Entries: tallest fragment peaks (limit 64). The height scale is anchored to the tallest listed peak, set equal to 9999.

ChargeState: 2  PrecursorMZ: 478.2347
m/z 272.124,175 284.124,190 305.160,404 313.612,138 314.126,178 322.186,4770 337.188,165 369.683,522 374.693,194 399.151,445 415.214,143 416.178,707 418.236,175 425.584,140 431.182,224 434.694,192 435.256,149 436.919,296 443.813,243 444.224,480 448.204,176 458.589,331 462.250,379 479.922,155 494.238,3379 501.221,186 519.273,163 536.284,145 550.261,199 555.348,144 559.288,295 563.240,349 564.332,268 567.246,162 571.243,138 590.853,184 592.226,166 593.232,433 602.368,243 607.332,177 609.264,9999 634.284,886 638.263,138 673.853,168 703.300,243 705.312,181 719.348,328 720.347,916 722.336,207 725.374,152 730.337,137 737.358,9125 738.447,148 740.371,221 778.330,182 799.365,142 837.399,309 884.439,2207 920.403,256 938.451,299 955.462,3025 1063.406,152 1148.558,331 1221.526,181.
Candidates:
1. AFKDGDFR, very strong
Chemical formula: C43H62N12O13 | Monoisotopic mass: 954.4559 Da | Explained intensity: 74% | Cleavages seen: 5 of 7 | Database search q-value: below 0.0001 | Protein: 3-methyl-2-oxobutanoate dehydrogenase (2-methylpropanoyl-transferring) (SAMN05444388_11422, A0A1M5UK17) | Species: Flavobacterium johnsoniae | Residues whose order the peaks leave open: G5-D6, F7-R8
Assigned peaks: 322.186 y2; 494.238 y4; 609.264 y5; 737.358 y6; 884.439 y7; 634.284 b6; 305.160 y2-NH3; 719.348 y6-H2O; 444.224 b4-H2O; 955.462 prec; 416.178 int. KDGD

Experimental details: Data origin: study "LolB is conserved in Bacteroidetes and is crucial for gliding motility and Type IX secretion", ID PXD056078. Organism: Flavobacterium johnsoniae. Protein digestion was performed with trypsin. Instrument | timsTOF Pro.